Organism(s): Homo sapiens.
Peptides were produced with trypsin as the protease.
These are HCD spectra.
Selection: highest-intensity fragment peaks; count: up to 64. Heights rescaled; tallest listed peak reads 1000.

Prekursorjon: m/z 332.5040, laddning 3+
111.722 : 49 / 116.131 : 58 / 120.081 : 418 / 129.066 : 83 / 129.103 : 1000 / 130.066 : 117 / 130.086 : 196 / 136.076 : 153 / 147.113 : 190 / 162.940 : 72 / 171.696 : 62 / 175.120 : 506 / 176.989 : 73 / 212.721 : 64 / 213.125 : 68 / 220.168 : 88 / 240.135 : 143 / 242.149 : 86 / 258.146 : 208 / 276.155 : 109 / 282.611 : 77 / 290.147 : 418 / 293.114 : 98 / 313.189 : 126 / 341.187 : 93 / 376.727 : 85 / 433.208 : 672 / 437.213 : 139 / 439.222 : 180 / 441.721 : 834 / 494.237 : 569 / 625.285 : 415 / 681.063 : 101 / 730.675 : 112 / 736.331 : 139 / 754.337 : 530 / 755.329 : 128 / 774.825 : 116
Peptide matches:
1) LKEMGFDR: high
Formula: C43H70N12O13S | Mass error: -0.4 ppm | Explained intensity: 29% | Bond coverage: 5 of 7 | Species: Homo sapiens | Stretches of unproven order: L1-E3
Fragment ions:
111.722 : 49 (n/a) / 116.131 : 58 (n/a) / 120.081 : 418 (imm. F) / 129.066 : 83 (n/a) / 129.103 : 1000 (n/a) / 130.066 : 117 (n/a) / 130.086 : 196 (n/a) / 136.076 : 153 (n/a) / 147.113 : 190 (n/a) / 162.940 : 72 (n/a) / 171.696 : 62 (n/a) / 175.120 : 506 (y1) / 176.989 : 73 (n/a) / 212.721 : 64 (n/a) / 213.125 : 68 (n/a) / 220.168 : 88 (n/a) / 240.135 : 143 (n/a) / 242.149 : 86 (n/a) / 258.146 : 208 (n/a) / 276.155 : 109 (n/a) / 282.611 : 77 (n/a) / 290.147 : 418 (y2) / 293.114 : 98 (n/a) / 313.189 : 126 (n/a) / 341.187 : 93 (n/a) / 376.727 : 85 (n/a) / 433.208 : 672 (n/a) / 437.213 : 139 (y3) / 439.222 : 180 (n/a) / 441.721 : 834 (n/a) / 494.237 : 569 (y4) / 625.285 : 415 (y5) / 681.063 : 101 (n/a) / 730.675 : 112 (n/a) / 736.331 : 139 (n/a) / 754.337 : 530 (n/a) / 755.329 : 128 (n/a) / 774.825 : 116 (n/a)